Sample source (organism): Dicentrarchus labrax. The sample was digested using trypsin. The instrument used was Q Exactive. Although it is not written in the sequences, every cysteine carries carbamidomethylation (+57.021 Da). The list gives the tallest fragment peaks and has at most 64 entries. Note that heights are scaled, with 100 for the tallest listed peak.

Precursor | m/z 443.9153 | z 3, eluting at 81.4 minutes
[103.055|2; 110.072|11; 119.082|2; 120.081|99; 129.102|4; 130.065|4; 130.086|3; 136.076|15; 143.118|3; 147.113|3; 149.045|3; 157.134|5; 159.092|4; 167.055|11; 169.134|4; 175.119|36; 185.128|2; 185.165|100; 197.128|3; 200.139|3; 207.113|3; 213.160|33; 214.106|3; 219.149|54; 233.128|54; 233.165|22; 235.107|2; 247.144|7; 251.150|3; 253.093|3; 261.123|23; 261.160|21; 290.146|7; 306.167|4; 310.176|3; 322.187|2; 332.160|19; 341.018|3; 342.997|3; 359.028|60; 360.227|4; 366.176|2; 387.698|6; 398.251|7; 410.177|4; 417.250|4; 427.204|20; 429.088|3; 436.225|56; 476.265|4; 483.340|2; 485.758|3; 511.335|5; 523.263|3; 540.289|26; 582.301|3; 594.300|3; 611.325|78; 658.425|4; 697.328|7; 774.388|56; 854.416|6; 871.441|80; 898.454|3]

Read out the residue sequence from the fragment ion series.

The precursor appears at m/z 443.9153 with charge 3+; its neutral mass is 1328.724 Da.

y series read C-terminus first; origin at water plus a proton (19.018):
y1 175.119: +156.101 = R
y2 290.146: +115.027 = D
y3 427.204: +137.058 = H
y4 540.289: +113.085 = L/I
y5 611.325: +71.036 = A
y6 774.388: +163.063 = Y
y7 871.441: +97.053 = P
Between the last y ion and the whole peptide (MH+): 458.29 = a gap that this step does not resolve

b series read N-terminus first; origin at a proton (1.007):
b2 213.160: +212.153 = possibly L/I + V (order not shown)
b3 360.227: +147.067 = F

Between the cleavages of b 360.227 and y 871.441, by the precursor mass: 99.07 = V

Combined: [212.153]FVPYALHDR. These steps give only the mass of each gap. I and L are not distinguished.

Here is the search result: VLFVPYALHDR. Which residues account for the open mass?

VL weighs 212.152, for the gap of 212.153.
Whole peptide: calculated 1328.724 Da, measured 1328.724.

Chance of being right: 99%
Ions assigned:
110.072,immonium H
120.081,immonium F
136.076,immonium Y
157.134,int(AL-CO)
169.134,int(VP-CO)
175.119,y1
185.128,int(AL)
185.165,a2
197.128,int(VP)
207.113,int(YA-CO)
213.160,b2
214.106,y3²⁺
219.149,int(FV-CO)
233.128,int(PY-CO)
233.165,int(LF-CO)
235.107,int(YA)
247.144,int(FV)
251.150,int(LH)
253.093,int(HD)
261.123,int(PY)
261.160,int(LF)
290.146,y2
306.167,y5²⁺
322.187,int(ALH)
332.160,int(PYA)
360.227,b3
366.176,int(LHD)
387.698,y6²⁺
410.177,y3-NH3
427.204,y3
436.225,y7²⁺
485.758,y8²⁺
523.263,y4-NH3
540.289,y4
582.301,int(PYALH)
594.300,y5-NH3
611.325,y5
697.328,int(PYALHD)
774.388,y6
854.416,y7-NH3
871.441,y7